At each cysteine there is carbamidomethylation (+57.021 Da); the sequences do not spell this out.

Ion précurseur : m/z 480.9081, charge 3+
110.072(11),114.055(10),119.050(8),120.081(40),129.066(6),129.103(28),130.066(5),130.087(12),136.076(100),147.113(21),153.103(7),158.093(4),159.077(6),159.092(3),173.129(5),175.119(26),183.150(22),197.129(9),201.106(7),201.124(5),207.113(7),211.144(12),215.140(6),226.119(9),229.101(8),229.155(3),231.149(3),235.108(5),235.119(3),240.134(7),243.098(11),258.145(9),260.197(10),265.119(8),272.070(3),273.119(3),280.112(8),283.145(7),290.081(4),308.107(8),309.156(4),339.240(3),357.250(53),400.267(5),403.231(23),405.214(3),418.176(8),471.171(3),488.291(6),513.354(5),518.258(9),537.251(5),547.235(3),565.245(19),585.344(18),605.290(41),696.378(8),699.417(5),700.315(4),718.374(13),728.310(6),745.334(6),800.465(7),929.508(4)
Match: KECFYQPMPLK
Reliability: 99%
Formula: C66H101N15O17S2
Calculated monoisotopic mass: 1439.6941 Da
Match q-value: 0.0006
Protein's organism: Mus musculus
Precursor neutral mass: 1439.702 Da
Explained peaks: [(147.113, "y1"), (260.197, "y2"), (357.250, "y3"), (488.291, "y4"), (585.344, "y5"), (258.145, "b2"), (418.176, "b3"), (565.245, "b4"), (728.310, "b5"), (129.103, "y1-H2O"), (130.087, "y1-NH3"), (339.240, "y3-H2O"), (696.378, "y6-NH3"), (240.134, "b2-H2O"), (547.235, "b4-H2O"), (537.251, "a4"), (700.315, "a5"), (183.150, "int(PL-CO)"), (201.106, "int(PM-CO)"), (211.144, "int(PL)"), (226.119, "int(QP)"), (229.101, "int(PM)"), (272.070, "int(EC-H2O)"), (280.112, "int(CF-CO)"), (290.081, "int(EC)"), (308.107, "int(CF)"), (471.171, "int(CFY)"), (120.081, "imm(F)"), (136.076, "imm(Y)")]

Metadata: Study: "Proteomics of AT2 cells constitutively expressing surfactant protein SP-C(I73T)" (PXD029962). The sample originates from Mus musculus. AT2 cells isolated, proteins extracted by MPLEx, reduced, alkylated, trypsin digested, C18 desalted; nanoLC (70 cm C18) on Q Exactive HF-X, data-dependent HCD, label-free. Sample conditions: strain: C57BL/6J; material: isolated lung alveolar type 2 cells; genotype: Sftpc I73T knock-in with Emc3 deletion in AT2 cells (I73T/CreERT;Emc3 flox/flox). The peptides result from digestion with trypsin. The technique used to fragment the peptides was HCD.